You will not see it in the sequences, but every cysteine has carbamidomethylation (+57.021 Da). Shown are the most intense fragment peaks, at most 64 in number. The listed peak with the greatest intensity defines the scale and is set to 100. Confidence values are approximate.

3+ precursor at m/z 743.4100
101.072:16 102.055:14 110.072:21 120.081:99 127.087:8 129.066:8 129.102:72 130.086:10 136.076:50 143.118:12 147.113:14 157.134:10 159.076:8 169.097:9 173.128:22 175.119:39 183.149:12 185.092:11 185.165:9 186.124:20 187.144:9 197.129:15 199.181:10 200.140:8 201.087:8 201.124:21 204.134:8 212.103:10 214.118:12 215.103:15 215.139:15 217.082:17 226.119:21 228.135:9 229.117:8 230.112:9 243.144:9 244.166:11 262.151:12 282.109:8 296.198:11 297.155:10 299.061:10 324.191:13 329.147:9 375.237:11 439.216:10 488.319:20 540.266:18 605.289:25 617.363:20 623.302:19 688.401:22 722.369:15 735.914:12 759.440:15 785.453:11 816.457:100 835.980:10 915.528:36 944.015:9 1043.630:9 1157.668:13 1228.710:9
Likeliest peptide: Q[Deamidated]LVDTTVELANKVGAAEIISR
Est. probability: 0.85
Lower-ranked matches: QLVDTTVELANKVGAAEIISR with an M+1 precursor (0.10)
Mods: deamidation on Q1
Formula: C96H166N26O34
Intensity explained: 38%
Bond coverage: 16 of 20
From protein: Splicing factor 3B subunit 1 (SF3B1, O75533)
Location: 832-852
Species: Homo sapiens
Neutral mass: 2227.208 Da
Residues whose order the peaks leave open: Q1-V3, D4-T5, E8-L9
What each peak is (best match):
a1 102.055
y1 175.119
a2 215.139
int. VGA 228.135
y2 262.151
b3-H2O 324.191
int. GAAE 329.147
y3 375.237
b4-H2O 439.216
y4 488.319
b5-H2O 540.266
y5 617.363
y6 688.401
y14^2+ 735.914
y7 759.440
y15^2+ 785.453
y8 816.457
y16^2+ 835.980
y9 915.528
y18^2+ 944.015
y10 1043.630
y11 1157.668
y12 1228.710

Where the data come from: Sample source (organism): Homo sapiens. Sample conditions: material: peripheral blood mononuclear cells; treatment: inflammatory stimulation; extract: nuclear proteins; method: Q Exactive LC-MS/MS. The proteins underwent trypsin digestion. These are HCD spectra.